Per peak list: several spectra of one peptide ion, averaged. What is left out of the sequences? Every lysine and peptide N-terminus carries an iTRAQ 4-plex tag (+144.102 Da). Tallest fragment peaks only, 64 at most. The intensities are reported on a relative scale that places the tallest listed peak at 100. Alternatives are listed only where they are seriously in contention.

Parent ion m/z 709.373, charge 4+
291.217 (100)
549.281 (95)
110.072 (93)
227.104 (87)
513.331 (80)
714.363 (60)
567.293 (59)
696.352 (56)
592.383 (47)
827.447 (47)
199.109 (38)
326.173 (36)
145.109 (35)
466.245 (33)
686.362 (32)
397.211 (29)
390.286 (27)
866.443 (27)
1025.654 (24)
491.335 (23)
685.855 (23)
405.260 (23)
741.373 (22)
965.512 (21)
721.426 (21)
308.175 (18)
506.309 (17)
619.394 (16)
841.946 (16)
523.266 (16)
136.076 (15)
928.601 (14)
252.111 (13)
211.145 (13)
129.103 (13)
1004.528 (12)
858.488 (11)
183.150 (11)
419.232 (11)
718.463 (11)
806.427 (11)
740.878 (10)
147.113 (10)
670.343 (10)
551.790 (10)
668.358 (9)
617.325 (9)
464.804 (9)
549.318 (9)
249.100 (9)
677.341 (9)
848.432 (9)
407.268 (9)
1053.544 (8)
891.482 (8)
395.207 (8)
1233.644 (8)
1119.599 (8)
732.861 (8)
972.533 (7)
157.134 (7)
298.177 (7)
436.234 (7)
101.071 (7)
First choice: YSATFLPEVAIQHNFNHETTVK (secure, 99%)
Mods: only the fixed ones; Calculated monoisotopic mass: 2833.4643 Da; Share of listed intensity explained: 76%; Order not shown by the fragments: P7-E8, I11-Q12
Identified fragments: y1 at 291.217 | y2 at 390.286 | y3 at 491.335 | y4 at 592.383 | y5 at 721.426 | y6 at 858.488 | y7 at 972.533 | y8 at 1119.599 | y9 at 1233.644 | y9^2+ at 617.325 | y10^2+ at 685.855 | y12^2+ at 806.427 | y13^2+ at 841.946 | y14^2+ at 891.482 | y16^2+ at 1004.528 | b1 at 308.175 | b2 at 395.207 | b3 at 466.245 | b4 at 567.293 | b5 at 714.363 | b6 at 827.447 | b8 at 1053.544 | y8-17^2+ at 551.790 | y10-17^2+ at 677.341 | y11-18^2+ at 740.878 | y11-17^2+ at 741.373 | b4-18 at 549.281 | b5-18 at 696.352 | a5 at 686.362 | internal LP-28 at 183.150 | internal PE-28 at 199.109 | internal LP at 211.145 | internal PE at 227.104 | internal HN at 252.111 | internal PEV at 326.173 | internal PEVA at 397.211 | imm. Q at 101.071 | imm. H at 110.072 | imm. Y at 136.076 | whole tag at 145.109

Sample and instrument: Source species: Plasmodium falciparum. Fragmentation = HCD.